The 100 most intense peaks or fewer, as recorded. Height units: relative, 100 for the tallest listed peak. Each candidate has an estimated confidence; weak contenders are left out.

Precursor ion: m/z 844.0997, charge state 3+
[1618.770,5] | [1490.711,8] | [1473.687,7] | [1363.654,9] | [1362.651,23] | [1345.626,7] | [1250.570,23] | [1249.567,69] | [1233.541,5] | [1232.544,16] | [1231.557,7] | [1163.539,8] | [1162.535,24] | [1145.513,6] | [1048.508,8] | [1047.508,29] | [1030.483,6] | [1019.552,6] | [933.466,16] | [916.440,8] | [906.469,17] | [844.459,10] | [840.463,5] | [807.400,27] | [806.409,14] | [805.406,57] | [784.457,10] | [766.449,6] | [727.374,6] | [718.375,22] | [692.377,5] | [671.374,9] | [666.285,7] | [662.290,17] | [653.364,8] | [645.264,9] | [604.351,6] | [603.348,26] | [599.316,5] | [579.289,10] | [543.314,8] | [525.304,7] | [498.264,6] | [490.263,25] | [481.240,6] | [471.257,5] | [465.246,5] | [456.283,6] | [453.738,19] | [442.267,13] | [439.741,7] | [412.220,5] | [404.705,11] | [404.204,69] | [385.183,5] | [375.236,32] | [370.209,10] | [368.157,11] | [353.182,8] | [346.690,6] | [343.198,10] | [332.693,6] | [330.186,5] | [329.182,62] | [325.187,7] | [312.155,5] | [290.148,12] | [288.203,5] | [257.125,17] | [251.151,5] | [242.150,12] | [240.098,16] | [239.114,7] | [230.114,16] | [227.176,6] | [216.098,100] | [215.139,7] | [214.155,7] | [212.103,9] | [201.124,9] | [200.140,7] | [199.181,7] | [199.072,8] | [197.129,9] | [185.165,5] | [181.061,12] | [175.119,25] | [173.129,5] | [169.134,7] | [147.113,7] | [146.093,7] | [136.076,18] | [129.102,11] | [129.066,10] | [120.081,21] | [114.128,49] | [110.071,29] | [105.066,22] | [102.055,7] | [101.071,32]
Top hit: SQLLTQLQQQLSDNQSDIDSLR
Probability correct: 0.99
Monoisotopic mass: 2529.2671 Da | Precursor error: +4.0 ppm | Bonds covered: 20 of 21 | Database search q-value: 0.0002 | Measured neutral mass: 2529.277 Da | Termini: one end was not made by the enzyme | Order not shown by the fragments: S1-Q2
Fragment annotation: 101.071 [imm(Q)]; 173.129 [LS-CO internal]; 175.119 [y(1)]; 197.129 [LT-H2O internal]; 199.072 [b(2)-NH3]; 199.181 [LL-CO internal]; 201.124 [LS internal]; 212.103 [TQ-H2O internal]; 214.155 [QL-CO internal]; 215.139 [LT internal]; 216.098 [b(2)]; 227.176 [LL internal]; 230.114 [TQ internal]; 242.150 [QL internal]; 257.125 [QQ internal]; 288.203 [y(2)]; 312.155 [b(3)-NH3]; 325.187 [LTQ-H2O internal]; 329.182 [b(3)]; 330.186 [b(3) M+1]; 343.198 [LTQ internal]; 370.209 [QLQ internal]; 375.236 [y(3)]; 385.183 [QQQ internal]; 442.267 [b(4)]; 456.283 [QLLT internal]; 471.257 [TQLQ internal]; 490.263 [y(4)]; 498.264 [QLQQ internal]; 525.304 [b(5)-H2O]; 543.314 [b(5)]; 603.348 [y(5)]; 604.351 [y(5) M+1]; 653.364 [b(6)-H2O]; 671.374 [b(6)]; 718.375 [y(6)]; 766.449 [b(7)-H2O]; 784.457 [b(7)]; 805.406 [y(7)]; 806.409 [y(7) M+1]; 916.440 [y(8)-NH3]; 933.466 [y(8)]; 1030.483 [y(9)-NH3]; 1047.508 [y(9)]; 1048.508 [y(9) M+1]; 1145.513 [y(10)-NH3]; 1162.535 [y(10)]; 1163.539 [y(10) M+1]; 1231.557 [y(11)-H2O]; 1232.544 [y(11)-NH3]; 1233.541 [y(11)-NH3 M+1]; 1249.567 [y(11)]; 1250.570 [y(11) M+1]; 1345.626 [y(12)-NH3]; 1362.651 [y(12)]; 1363.654 [y(12) M+1]; 1473.687 [y(13)-NH3]; 1490.711 [y(13)]; 1618.770 [y(14)]

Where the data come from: The peptides come from proteins digested with trypsin. Fragmentation: HCD.